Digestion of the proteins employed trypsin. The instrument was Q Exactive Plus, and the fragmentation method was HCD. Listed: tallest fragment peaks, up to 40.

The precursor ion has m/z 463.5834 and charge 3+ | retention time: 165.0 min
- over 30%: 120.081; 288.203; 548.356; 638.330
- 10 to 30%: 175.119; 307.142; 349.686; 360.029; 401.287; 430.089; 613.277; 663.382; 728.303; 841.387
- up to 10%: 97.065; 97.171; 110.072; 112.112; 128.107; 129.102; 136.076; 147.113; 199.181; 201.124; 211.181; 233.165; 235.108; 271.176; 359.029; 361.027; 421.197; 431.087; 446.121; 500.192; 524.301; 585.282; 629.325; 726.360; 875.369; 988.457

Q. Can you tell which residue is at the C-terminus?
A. R = arginine.

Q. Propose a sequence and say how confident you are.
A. IC[+125.0477]RDIDFLIR (high, 99%)

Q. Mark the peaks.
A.
120.081 → Imm-F
175.119 → y1
271.176 → y2-NH3
288.203 → y2
307.142 → b4^2
401.287 → y3
421.197 → b6^2
500.192 → internal C[+125.0477]RD
524.301 → y8^2
548.356 → y4
585.282 → a4
613.277 → b4
629.325 → y9-H2O^2
638.330 → y9^2
663.382 → y5
726.360 → b5
841.387 → b6
988.457 → b7

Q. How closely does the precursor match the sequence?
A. Calculation gives m/z 463.5833, hence an error of +0.1 ppm.

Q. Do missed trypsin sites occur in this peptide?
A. 1 missed: after R3.

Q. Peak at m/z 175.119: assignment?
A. The peak at m/z 175.119 is the ion y1, which here means the last residue (R), charge 1+.